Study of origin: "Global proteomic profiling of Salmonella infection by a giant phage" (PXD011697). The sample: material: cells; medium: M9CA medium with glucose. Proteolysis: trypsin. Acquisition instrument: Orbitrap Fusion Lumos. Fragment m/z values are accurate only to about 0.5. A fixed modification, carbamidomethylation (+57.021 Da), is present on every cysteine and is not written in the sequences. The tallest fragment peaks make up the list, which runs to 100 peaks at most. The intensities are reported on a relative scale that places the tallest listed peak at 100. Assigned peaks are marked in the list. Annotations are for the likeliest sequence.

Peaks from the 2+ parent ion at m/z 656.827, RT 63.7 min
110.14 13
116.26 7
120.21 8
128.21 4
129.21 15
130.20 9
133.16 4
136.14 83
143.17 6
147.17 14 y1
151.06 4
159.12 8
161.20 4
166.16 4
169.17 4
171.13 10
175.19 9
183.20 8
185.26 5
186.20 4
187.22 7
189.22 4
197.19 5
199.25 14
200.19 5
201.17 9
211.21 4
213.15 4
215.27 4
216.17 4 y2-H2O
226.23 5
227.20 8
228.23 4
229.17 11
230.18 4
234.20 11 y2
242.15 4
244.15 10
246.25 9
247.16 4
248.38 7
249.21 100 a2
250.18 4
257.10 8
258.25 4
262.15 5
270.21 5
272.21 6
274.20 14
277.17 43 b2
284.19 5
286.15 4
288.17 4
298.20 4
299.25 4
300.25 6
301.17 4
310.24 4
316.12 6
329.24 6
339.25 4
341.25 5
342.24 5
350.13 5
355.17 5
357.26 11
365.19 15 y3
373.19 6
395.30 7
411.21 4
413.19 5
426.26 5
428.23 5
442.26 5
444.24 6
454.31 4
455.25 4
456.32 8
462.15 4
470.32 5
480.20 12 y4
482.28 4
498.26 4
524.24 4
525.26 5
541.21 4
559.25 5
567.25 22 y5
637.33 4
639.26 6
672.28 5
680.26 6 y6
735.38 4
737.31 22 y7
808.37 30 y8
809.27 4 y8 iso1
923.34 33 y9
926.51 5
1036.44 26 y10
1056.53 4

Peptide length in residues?
Length: 12 residues.

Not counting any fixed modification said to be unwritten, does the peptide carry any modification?
None.

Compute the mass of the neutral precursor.
Result 1311.639 Da; calc: (m/z − 1.00728) × 2.

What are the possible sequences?
YLIDAGLSDMSK
Match confidence: 0.99
Alternatives: none close